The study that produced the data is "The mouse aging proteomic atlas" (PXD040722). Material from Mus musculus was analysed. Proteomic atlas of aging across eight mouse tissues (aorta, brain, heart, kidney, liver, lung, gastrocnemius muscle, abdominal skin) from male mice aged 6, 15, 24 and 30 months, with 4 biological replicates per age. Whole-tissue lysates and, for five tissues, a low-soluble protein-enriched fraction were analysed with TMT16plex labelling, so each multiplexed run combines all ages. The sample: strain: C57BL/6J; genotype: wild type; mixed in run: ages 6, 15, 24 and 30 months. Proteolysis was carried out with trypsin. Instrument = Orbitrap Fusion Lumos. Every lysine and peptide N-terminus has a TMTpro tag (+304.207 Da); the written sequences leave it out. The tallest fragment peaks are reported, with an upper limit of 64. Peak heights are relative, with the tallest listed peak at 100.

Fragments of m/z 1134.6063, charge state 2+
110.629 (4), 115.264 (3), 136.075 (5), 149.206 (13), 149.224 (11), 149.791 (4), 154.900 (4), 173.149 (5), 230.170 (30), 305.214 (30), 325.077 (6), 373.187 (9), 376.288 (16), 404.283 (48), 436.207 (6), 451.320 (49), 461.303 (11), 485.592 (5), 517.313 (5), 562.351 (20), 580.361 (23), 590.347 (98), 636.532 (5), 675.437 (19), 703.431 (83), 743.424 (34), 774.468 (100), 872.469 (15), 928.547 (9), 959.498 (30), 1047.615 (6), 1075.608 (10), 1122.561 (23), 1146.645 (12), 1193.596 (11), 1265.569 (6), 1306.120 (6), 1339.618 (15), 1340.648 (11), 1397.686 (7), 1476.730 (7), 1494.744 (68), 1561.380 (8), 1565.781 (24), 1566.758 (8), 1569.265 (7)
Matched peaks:
  451.32 y1
  580.36 y2
  743.42 y3
  872.47 y4
  959.50 y5
  1122.56 y6
  1193.60 y7
  1397.69 y9
  1494.74 y10
  1565.78 y11
  404.28 b1
  461.30 b2
  590.35 b3
  703.43 b4
  774.47 b5
  928.55 b7
  1075.61 b8
  1146.65 b9
  1476.73 y10-H2O
  376.29 a1
  562.35 a3
  675.44 a4
  1047.62 a8
  373.19 int(APGF)
  136.08 imm Y
  305.21 intact tag
Assignment: VGEIAPGFAYSEYEK - very strong, 99%
Molecular formula: C93[13C]14H160N18[15N]4O31 | Precursor error: +0.4 ppm | Share of listed intensity explained: 82% | Protein match: Titin (Ttn, A2ASS6) | Protein positions: 1204-1218 | Protein's organism: Mus musculus | Observed mass: 2267.198 Da